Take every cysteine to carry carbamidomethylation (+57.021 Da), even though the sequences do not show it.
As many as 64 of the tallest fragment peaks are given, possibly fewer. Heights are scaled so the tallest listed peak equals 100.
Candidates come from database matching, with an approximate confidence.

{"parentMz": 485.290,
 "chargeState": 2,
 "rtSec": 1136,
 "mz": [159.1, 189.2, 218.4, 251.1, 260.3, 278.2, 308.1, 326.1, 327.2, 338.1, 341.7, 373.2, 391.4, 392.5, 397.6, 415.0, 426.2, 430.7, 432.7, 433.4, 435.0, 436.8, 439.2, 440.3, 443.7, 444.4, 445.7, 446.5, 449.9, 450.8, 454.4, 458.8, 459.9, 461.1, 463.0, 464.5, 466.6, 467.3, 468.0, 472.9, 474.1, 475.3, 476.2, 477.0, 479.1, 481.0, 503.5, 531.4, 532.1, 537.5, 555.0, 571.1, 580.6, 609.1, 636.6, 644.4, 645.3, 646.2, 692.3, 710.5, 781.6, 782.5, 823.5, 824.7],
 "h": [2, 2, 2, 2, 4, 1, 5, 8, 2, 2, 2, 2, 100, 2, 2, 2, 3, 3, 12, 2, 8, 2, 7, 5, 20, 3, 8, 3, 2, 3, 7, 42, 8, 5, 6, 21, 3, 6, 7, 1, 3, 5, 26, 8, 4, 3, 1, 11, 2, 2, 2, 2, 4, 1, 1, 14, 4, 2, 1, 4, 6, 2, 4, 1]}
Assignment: TSHITAVLK [0.99]
Modified residues: none
Theoretical neutral mass: 968.5655 Da
Explained intensity: 47%
Bonds covered: 6 of 8
Organism: Eubacterium limosum
Observed mass: 968.565 Da
Residues whose order the peaks leave open: T5-V7
Ion assignments: 189.2 (b2) | 260.3 (y2) | 308.1 (b3-H2O) | 326.1 (b3) | 391.4 (y7 2+) | 435.0 (y8 2+) | 439.2 (b4) | 476.2 (precursor-H2O 2+) | 531.4 (y5) | 644.4 (y6) | 645.3 (y6 M+1) | 710.5 (b7) | 781.6 (y7) | 782.5 (y7 M+1) | 823.5 (b8) | 824.7 (b8 M+1)

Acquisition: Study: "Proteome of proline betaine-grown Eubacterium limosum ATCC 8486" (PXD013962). The analysed material came from Eubacterium limosum. The study asks which enzymes let the human gut acetogen Eubacterium limosum demethylate proline betaine to N-methyl proline. Cells grown on defined medium with proline betaine were profiled by proteomics, and the proteomes were compared with lactate-grown cells to find the proline betaine:tetrahydrofolate methyltransferase system. Sample conditions: strain: ATCC 8486; material: cells; medium: defined medium with 50 mM proline betaine; treatment: growth substrate proline betaine. Proteins were subjected to digestion with trypsin. The instrument in this experiment was Orbitrap Fusion. MS2 resolution: low (0.5 m/z tolerance).